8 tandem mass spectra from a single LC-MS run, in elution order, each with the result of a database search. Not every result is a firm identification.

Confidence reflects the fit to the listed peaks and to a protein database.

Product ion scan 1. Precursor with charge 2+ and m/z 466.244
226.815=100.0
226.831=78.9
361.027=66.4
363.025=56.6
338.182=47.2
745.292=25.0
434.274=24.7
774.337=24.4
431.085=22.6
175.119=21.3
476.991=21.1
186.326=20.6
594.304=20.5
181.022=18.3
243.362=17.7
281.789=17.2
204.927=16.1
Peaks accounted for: none made
Call: none found

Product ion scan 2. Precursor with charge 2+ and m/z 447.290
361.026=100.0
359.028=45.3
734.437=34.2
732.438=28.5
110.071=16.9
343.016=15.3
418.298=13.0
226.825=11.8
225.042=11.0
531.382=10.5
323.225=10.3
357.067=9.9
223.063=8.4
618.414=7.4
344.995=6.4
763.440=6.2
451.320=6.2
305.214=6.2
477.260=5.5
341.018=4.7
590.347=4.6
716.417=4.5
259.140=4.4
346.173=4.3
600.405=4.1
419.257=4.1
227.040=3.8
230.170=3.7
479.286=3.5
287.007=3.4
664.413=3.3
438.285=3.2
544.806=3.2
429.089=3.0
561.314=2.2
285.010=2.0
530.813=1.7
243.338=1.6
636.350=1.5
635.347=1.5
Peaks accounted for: none made
Call: unknown

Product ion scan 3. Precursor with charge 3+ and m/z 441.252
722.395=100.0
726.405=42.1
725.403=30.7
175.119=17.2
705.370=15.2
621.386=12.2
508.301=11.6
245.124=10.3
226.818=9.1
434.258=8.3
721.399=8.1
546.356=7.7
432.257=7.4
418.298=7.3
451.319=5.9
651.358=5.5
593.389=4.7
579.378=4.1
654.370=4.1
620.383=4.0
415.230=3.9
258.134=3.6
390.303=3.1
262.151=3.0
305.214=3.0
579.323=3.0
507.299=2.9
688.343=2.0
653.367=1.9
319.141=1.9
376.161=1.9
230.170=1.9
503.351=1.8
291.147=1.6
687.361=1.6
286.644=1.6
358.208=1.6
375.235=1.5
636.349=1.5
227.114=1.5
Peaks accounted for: none made
Call: unassigned

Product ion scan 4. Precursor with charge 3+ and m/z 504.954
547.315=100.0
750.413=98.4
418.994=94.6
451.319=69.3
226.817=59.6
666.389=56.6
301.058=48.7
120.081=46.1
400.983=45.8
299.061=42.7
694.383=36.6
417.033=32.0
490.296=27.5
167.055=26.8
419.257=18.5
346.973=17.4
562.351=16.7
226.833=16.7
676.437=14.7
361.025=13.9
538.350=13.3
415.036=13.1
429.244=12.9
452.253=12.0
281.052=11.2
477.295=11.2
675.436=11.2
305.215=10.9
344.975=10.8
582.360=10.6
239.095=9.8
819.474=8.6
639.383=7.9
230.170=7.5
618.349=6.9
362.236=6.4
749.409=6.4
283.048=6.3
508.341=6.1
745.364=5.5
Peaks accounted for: none made
Call: no peptide assigned

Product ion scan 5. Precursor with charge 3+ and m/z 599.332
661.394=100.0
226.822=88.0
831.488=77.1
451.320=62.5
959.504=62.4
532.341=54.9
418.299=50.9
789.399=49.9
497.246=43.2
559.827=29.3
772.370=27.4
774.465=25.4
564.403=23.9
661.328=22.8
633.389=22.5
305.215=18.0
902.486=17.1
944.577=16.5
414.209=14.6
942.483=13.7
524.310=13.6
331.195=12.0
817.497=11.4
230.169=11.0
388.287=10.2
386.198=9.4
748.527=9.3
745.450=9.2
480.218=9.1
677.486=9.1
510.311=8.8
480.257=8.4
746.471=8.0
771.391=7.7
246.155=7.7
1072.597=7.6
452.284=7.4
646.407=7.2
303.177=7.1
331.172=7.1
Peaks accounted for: none made
Call: no reliable match

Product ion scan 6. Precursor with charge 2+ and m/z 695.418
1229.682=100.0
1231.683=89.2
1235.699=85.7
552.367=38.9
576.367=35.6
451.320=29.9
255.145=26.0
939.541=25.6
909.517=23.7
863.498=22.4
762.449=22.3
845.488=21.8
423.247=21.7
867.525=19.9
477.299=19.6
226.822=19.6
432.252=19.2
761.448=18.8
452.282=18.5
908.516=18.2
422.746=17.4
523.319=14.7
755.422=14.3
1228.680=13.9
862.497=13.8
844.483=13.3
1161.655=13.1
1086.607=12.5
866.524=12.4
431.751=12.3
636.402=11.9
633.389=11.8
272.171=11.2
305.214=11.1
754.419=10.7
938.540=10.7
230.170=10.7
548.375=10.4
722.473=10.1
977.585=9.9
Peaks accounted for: 451.320 = y1, 552.367 = y2, 938.540 = y6, 452.282 = b1, 523.319 = b2, 305.214 = whole tag
Call: [TMTpro]-FASDITK[TMTpro]
Confidence: weak
Could also be: [TMTpro]-FAISGGAPIPR [very weak]
The evidence is split between these peptides.
Another precursor seems to contribute: [TMTpro]-TAVGQTIQIGSGITK[TMTpro] (3+), giving 477.299 = b2, 576.367 = b3, 633.389 = b4, 722.473 = y4, 761.448 = b5, 862.497 = b6, 866.524 = y6

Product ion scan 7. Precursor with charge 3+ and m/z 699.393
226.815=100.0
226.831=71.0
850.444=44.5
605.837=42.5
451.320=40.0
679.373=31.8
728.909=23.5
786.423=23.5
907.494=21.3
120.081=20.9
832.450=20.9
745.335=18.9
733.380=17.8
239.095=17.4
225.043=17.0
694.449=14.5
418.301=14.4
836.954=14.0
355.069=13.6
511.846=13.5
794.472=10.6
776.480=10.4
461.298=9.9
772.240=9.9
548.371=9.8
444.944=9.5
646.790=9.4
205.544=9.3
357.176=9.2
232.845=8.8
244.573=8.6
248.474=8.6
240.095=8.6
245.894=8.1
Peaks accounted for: none made
Call: no reliable match

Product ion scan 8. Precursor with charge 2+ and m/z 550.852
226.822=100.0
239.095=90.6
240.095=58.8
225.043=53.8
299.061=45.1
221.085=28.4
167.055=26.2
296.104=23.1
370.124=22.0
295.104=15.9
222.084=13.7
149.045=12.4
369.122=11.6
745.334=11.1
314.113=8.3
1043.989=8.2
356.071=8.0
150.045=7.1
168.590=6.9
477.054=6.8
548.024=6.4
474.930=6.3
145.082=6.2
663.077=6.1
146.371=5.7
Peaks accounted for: none made
Call: no peptide assigned

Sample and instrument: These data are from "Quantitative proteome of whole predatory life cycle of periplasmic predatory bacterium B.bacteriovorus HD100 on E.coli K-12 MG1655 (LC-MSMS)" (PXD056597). Organism(s): Bdellovibrio bacteriovorus HD100. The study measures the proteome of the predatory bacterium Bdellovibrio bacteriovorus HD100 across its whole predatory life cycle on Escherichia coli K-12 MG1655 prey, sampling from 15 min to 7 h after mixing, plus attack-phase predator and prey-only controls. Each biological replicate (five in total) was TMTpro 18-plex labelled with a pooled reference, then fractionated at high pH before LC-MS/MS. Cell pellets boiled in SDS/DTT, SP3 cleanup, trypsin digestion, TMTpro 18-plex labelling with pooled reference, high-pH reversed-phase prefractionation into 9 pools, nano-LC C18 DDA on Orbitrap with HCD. Sample conditions: strain: HD100 and K-12 MG1655; material: cell pellet; genotype: wild type; medium: Ca/HEPES buffer. Protease used: trypsin. Data were collected on Orbitrap Fusion Lumos.